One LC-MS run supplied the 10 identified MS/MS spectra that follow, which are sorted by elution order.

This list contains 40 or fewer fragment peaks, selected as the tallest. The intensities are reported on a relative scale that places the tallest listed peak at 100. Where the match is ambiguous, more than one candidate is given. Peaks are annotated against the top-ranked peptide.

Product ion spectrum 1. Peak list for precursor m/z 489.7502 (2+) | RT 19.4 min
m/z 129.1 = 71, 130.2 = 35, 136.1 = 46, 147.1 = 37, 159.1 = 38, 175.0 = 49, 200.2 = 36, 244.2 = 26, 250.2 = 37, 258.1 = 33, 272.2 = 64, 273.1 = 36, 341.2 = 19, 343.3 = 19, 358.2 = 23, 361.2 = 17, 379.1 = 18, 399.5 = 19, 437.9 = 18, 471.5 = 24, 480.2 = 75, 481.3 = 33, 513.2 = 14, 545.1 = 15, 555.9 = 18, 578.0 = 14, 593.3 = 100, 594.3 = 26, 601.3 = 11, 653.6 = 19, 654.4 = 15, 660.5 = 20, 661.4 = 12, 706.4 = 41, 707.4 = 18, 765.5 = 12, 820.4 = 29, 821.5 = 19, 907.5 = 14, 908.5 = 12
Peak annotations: 147.1 -> y1; 250.2 -> y2; 379.1 -> y3; 480.2 -> y4; 593.3 -> y5; 706.4 -> y6; 820.4 -> y7; 907.5 -> y8; 159.1 -> b2; 129.1 -> y1-H2O; 361.2 -> y3-H2O; 358.2 -> a4; 594.3 -> y5 isotope; 707.4 -> y6 isotope; 821.5 -> y7 isotope
Shortlist: {"ASNIITECK": "90%"}
Observed mass: 977.486 Da

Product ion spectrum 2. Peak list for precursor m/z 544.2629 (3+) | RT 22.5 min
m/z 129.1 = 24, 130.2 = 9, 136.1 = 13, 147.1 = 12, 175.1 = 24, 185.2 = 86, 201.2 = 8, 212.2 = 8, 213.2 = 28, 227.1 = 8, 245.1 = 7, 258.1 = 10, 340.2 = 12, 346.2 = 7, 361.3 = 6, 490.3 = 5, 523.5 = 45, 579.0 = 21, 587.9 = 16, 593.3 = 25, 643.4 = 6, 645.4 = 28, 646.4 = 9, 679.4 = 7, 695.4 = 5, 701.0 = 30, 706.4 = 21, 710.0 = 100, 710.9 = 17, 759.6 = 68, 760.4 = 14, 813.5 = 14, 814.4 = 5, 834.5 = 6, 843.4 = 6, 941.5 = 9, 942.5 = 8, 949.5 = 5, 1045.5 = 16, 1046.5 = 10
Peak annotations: 175.1 -> y1; 361.3 -> y3; 490.3 -> y4; 593.3 -> y5; 706.4 -> y6; 834.5 -> y7; 1045.5 -> y9; 523.5 -> y9++; 587.9 -> y10++; 645.4 -> y11++; 710.0 -> y12++; 759.6 -> y13++; 213.2 -> b2; 579.0 -> y10-H2O++; 701.0 -> y12-H2O++; 185.2 -> a2; 1046.5 -> y9 isotope
Shortlist: {"IVEDEPNKICEADR": "90%"}
Observed mass: 1629.767 Da

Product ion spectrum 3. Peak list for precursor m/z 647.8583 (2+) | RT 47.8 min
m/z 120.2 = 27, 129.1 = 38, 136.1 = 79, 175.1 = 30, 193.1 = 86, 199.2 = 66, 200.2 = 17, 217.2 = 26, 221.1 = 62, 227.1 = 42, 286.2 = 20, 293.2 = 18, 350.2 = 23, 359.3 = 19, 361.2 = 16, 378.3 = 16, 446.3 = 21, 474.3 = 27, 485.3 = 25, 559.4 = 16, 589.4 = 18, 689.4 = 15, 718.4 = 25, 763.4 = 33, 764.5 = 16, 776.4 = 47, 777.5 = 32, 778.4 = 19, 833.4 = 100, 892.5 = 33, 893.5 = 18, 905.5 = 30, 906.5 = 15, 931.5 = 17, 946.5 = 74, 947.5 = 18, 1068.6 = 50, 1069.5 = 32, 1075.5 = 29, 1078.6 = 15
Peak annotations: 378.3 -> y3; 776.4 -> y7; 905.5 -> y8; 1068.6 -> y9; 227.1 -> b2; 129.1 -> y1-H2O; 361.2 -> y3-NH3; 199.2 -> a2; 136.1 -> imm(Y); 906.5 -> y8 isotope; 1069.5 -> y9 isotope
Shortlist: {"LLYEALVDCKK": "90%"}
Observed mass: 1293.702 Da

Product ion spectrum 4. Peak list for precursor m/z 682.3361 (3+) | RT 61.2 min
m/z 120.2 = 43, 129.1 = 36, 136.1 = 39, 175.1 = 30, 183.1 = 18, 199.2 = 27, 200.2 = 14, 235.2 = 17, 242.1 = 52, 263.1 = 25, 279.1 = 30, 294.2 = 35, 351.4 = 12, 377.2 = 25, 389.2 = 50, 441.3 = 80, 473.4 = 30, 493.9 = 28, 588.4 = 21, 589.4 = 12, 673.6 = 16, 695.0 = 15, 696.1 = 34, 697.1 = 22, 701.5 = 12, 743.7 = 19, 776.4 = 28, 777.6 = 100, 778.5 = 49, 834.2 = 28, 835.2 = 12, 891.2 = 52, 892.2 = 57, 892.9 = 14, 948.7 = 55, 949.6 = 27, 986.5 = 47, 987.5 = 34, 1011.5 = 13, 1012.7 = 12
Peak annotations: 175.1 -> y1; 473.4 -> y4; 588.4 -> y5; 701.5 -> y6; 351.4 -> y6++; 892.2 -> y15++; 263.1 -> b2; 377.2 -> b3; 235.2 -> a2; 120.2 -> imm(F); 136.1 -> imm(Y)
Shortlist: {"FDNLYCCRESILDGLKR": "90%"}
Observed mass: 2043.986 Da

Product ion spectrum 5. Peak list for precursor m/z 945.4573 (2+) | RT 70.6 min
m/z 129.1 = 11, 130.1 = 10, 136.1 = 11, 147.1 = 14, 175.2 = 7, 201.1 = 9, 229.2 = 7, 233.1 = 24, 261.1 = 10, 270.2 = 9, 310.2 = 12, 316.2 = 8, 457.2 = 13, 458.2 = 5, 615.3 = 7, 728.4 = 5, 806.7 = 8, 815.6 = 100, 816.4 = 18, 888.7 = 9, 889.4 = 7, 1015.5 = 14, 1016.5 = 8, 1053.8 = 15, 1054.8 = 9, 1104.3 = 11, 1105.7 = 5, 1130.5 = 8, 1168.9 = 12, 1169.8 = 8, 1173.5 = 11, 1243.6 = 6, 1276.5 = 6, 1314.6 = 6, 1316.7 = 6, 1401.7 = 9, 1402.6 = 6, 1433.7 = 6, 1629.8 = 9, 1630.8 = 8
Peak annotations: 147.1 -> y1; 310.2 -> y2; 457.2 -> y3; 1015.5 -> y8; 1130.5 -> y9; 1243.6 -> y10; 1314.6 -> y11; 1401.7 -> y12; 1629.8 -> y14; 815.6 -> y14++; 888.7 -> y15++; 261.1 -> b2; 1433.7 -> b13; 129.1 -> y1-H2O; 233.1 -> a2; 136.1 -> imm(Y); 458.2 -> y3 isotope; 1016.5 -> y8 isotope; 1402.6 -> y12 isotope; 1630.8 -> y14 isotope
Shortlist: {"LFPMSALDGRETDFYK": "99%"}
PTMs: none; Elemental formula: C86H128N20O26S; Explained intensity: 62%; Backbone bonds with an ion: 10 of 15; Observed mass: 1888.900 Da; Order not shown by the fragments: P3-M4, G9-D13

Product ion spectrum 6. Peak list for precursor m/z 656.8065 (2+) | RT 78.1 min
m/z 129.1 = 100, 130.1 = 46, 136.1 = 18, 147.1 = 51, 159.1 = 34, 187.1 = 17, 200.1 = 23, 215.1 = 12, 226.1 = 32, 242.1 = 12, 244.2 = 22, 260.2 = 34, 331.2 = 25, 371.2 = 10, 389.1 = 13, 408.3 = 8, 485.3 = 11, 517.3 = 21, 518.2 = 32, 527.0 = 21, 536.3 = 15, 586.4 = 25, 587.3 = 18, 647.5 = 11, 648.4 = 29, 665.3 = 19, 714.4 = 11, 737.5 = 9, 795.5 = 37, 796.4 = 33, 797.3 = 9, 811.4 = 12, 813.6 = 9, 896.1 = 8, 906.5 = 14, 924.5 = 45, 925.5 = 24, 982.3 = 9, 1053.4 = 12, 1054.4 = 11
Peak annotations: 147.1 -> y1; 260.2 -> y2; 331.2 -> y3; 517.3 -> y4; 648.4 -> y5; 795.5 -> y6; 924.5 -> y7; 527.0 -> y8++; 389.1 -> b3; 518.2 -> b4; 665.3 -> b5; 982.3 -> b7; 1053.4 -> b8; 129.1 -> y1-H2O; 242.1 -> y2-H2O; 906.5 -> y7-H2O; 371.2 -> b3-H2O; 159.1 -> imm(W); 925.5 -> y7 isotope; 1054.4 -> b8 isotope
Shortlist: {"[+42.0106]-CDKEFMWALK": "90%"}
Observed mass: 1311.598 Da

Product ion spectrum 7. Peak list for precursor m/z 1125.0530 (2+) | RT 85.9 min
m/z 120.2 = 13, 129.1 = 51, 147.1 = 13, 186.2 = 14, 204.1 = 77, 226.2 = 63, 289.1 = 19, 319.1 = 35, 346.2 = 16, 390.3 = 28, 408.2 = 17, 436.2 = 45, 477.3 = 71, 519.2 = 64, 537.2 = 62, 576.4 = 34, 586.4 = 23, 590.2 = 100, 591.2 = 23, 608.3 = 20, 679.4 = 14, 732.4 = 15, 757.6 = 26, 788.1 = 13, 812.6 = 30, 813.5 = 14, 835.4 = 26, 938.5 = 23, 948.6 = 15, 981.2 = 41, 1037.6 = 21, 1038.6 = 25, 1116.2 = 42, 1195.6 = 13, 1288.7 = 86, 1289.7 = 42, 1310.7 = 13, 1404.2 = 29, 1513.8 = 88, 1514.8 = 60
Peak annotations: 147.1 -> y1; 204.1 -> y2; 319.1 -> y3; 390.3 -> y4; 477.3 -> y5; 576.4 -> y6; 732.4 -> y8; 835.4 -> y9; 948.6 -> y10; 1288.7 -> y14; 1513.8 -> y16; 757.6 -> y16++; 981.2 -> y20++; 1038.6 -> y21++; 289.1 -> b2; 436.2 -> b3; 537.2 -> b4; 608.3 -> b5; 788.1 -> b15++; 129.1 -> y1-H2O; 186.2 -> y2-H2O; 812.6 -> y17-H2O++; 519.2 -> b4-H2O; 590.2 -> b5-H2O; 408.2 -> a3; 1116.2 -> prec-H2O++; 120.2 -> imm(F); 591.2 -> b5-H2O isotope; 1289.7 -> y14 isotope; 1514.8 -> y16 isotope
Shortlist: {"[+42.0106]-MDFTAQPKPATALCGVVSADGK": "90%"}
Observed mass: 2248.091 Da

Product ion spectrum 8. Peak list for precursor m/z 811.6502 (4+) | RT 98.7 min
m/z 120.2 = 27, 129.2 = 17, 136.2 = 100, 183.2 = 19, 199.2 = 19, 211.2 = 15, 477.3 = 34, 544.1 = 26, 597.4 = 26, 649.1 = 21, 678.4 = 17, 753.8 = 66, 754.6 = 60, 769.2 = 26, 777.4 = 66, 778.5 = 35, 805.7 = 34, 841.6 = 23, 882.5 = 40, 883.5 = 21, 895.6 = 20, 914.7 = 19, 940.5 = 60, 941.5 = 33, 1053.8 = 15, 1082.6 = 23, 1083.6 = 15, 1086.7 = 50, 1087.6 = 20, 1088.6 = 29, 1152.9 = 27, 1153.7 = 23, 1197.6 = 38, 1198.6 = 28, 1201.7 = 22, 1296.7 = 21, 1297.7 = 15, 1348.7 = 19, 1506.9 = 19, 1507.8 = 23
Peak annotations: 597.4 -> y5; 882.5 -> y8; 1082.6 -> y10; 1197.6 -> y11; 1296.7 -> y12; 649.1 -> y12++; 1506.9 -> y14; 753.8 -> y14++; 805.7 -> y15++; 914.7 -> y17++; 1053.8 -> y19++; 1152.9 -> y21++; 678.4 -> b6; 777.4 -> b7; 940.5 -> b8; 120.2 -> imm(F); 136.2 -> imm(Y); 778.5 -> b7 isotope; 883.5 -> y8 isotope; 941.5 -> b8 isotope; 1083.6 -> y10 isotope; 1198.6 -> y11 isotope; 1297.7 -> y12 isotope
Shortlist: {"TGNKYNVYPTYDFACPIVDSIEGVTHALR": "90%"}
Observed mass: 3242.572 Da

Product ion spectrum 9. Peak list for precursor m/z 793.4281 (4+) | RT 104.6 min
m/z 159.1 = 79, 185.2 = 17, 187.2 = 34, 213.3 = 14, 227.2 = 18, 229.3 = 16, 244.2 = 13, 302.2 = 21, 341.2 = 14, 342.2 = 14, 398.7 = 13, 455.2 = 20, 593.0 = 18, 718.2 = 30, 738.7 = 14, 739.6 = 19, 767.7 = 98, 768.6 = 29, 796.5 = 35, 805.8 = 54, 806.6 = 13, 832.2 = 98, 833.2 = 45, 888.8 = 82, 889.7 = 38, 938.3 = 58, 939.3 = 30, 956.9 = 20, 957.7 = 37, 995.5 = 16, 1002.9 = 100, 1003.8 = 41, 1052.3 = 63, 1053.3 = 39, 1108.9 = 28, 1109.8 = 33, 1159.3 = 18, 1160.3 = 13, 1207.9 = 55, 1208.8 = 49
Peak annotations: 302.2 -> y5++; 1109.8 -> b13; 244.2 -> y2-H2O; 342.2 -> y3-NH3; 341.2 -> b3 or y3-H2O
Shortlist: {"RLAGPGSTGPGSAVAATSPPRPSTAARPSRPSR": "90%"}
PTMs: none; Elemental formula: C132H224N48O43; Explained intensity: 7%; Backbone bonds with an ion: 2 of 32; Observed mass: 3169.683 Da; Order not shown by the fragments: R1-A13, V14-P28, S29-R33

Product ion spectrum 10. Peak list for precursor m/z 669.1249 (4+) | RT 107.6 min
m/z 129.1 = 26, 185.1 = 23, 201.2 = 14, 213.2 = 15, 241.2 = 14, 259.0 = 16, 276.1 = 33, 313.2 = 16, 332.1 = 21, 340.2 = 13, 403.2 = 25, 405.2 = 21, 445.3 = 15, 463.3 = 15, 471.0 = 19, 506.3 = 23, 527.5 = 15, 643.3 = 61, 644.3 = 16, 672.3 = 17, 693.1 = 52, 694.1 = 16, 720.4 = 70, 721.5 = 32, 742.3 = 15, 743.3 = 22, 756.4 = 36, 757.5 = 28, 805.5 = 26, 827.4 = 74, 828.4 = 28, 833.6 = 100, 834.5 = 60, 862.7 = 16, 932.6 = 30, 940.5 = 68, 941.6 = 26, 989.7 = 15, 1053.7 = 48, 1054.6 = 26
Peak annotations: 276.1 -> y2; 405.2 -> y3; 506.3 -> y4; 643.3 -> y5; 756.4 -> y6; 827.4 -> y7; 940.5 -> y8; 471.0 -> y8++; 1053.7 -> y9; 527.5 -> y9++; 693.1 -> y12++; 742.3 -> y13++; 213.2 -> b2; 463.3 -> b4; 720.4 -> b7; 833.6 -> b8; 932.6 -> b9; 989.7 -> b10; 445.3 -> b4-H2O; 185.1 -> a2; 805.5 -> a8; 644.3 -> y5 isotope; 721.5 -> b7 isotope; 828.4 -> y7 isotope; 834.5 -> b8 isotope; 941.6 -> y8 isotope; 1054.6 -> y9 isotope
Shortlist: {"VLLHSLGLVGNSVCDILLALHTETR": "90%"}
Observed mass: 2672.470 Da

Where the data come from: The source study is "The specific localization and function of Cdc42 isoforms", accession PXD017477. This one is from Homo sapiens. The sample: strain: HEK; material: cell lysate; extract: GFP-Trap immunoprecipitation, on-bead trypsin/LysC digest; time: 2 days after transfection. Protein cleavage by trypsin. Mass spectrometer Orbitrap Fusion, fragmentation HCD. Low-resolution MS/MS; allow 0.5 m/z on fragment masses.